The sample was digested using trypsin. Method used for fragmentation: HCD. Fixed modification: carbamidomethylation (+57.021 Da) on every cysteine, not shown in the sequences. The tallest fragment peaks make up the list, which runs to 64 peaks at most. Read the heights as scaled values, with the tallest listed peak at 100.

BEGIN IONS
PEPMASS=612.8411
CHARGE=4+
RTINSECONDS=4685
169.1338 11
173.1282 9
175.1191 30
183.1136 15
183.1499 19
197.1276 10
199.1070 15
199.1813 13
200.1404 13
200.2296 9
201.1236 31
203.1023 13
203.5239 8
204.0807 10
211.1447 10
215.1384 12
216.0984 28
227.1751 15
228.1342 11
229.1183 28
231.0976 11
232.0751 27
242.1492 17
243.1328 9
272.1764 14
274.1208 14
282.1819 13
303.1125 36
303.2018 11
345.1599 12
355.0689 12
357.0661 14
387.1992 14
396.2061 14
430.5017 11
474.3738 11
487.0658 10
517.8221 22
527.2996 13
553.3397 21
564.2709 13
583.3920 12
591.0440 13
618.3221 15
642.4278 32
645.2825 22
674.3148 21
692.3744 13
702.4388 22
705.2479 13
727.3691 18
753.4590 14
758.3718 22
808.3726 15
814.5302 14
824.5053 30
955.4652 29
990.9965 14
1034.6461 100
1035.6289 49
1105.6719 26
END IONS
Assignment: SQVESGGLIGAICAAPIALLSHGVK
Confidence in the match: 0.90
Could also be: n/a
PTMs: only the fixed ones | Chemical formula: C107H182N30O33S | Theoretical neutral mass: 2447.3206 Da | Mass error: +6.0 ppm | Explained intensity: 35% | Bond coverage: 9 of 24 | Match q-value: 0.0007 | Observed mass: 2447.335 Da | Residues the ladder does not order: S1-Q2, V3-G7, I9-A14, P16-I17, S21-H22, G23-K25
Ion assignments:
  216.10 b2
  228.13 internal GGL
  242.15 internal IGA
  282.18 internal API
  303.11 internal CAA
  303.20 y3
  345.16 internal AIC
  517.82 y10(2+)
  527.30 y5
  553.34 y11(2+)
  645.28 b7
  753.46 y7
  758.37 b8
  824.51 y8
  1034.65 y10
  1105.67 y11